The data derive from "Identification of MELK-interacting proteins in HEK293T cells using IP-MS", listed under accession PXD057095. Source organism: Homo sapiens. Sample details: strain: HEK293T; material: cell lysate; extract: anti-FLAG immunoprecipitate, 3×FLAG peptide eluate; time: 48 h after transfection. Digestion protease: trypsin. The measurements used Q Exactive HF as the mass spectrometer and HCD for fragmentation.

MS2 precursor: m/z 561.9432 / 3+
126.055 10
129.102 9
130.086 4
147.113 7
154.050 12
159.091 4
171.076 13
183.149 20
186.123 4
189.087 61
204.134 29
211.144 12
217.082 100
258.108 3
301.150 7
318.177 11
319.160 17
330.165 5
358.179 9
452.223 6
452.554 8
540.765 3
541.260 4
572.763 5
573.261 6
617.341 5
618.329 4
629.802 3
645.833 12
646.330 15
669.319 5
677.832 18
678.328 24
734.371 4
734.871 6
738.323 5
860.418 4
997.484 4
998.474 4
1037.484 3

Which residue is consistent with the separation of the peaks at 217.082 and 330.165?
gap=113.083; residue=leucine or isoleucine (L/I); residue mass=113.084

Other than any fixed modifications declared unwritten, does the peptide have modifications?
Yes. Reportable: oxidation on M6.

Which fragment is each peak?
147.11	y(1)
204.13	y(2)
318.18	y(3)
617.34	y(5)
860.42	y(7)
997.48	y(8)
572.76	y(9)++
677.83	y(11)++
452.22	y(11)+++
734.37	y(12)++
217.08	b(2)
330.17	b(3)
129.10	y(1)-H2O
130.09	y(1)-NH3
186.12	y(2)-H2O
301.15	y(3)-NH3
540.77	y(9)-CH4SO++
645.83	y(11)-CH4SO++
189.09	a(2)
183.15	internal LP-CO
211.14	internal LP
358.18	internal PIM(+15.99)
738.32	internal PIM(+15.99)HQD
159.09	imm. W
452.55	y(11)+++ M+1
573.26	y(9)++ M+1
646.33	y(11)-CH4SO++ M+1
678.33	y(11)++ M+1
734.87	y(12)++ M+1

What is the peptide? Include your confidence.
SELPIM(+15.99)HQDWLNGK - 98%